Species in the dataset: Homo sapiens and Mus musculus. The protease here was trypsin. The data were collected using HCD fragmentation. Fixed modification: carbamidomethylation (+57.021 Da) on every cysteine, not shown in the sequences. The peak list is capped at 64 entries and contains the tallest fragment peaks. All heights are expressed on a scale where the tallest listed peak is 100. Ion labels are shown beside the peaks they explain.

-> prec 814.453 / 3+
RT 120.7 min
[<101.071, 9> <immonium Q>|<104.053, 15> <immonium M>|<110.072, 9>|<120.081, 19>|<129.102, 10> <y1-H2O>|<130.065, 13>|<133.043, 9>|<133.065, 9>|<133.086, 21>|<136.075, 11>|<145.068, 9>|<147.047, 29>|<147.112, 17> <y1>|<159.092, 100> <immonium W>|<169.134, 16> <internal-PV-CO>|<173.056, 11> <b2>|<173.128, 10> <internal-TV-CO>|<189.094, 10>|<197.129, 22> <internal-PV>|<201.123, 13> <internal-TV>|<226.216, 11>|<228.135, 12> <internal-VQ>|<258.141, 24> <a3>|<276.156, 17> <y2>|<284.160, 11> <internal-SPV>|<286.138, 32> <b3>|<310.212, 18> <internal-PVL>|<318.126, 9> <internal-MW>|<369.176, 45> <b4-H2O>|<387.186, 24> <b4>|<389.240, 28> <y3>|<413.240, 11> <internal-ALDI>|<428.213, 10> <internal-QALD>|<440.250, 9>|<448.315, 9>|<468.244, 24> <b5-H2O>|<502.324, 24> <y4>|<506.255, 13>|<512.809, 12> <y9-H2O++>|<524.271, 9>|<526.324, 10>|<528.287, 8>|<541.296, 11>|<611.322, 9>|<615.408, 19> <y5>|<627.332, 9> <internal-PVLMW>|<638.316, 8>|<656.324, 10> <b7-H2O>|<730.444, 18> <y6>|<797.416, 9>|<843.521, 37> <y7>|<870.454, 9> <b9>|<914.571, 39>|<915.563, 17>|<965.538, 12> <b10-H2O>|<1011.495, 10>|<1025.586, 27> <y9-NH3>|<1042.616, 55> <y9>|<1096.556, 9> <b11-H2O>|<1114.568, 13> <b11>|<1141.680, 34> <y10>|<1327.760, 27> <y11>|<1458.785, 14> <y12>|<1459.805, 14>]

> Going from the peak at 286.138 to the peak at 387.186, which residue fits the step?
The spacing comes out at 101.048. That corresponds to threonine (T), residue mass 101.048.

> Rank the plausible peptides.
DGLTVTSPVLMWVQALDIILEK (very high, 99%)

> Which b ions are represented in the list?
b2, b3, b4, b9 and b11.

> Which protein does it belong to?
Xylulose kinase (XYLB, O75191, Homo sapiens), residues 57 to 78.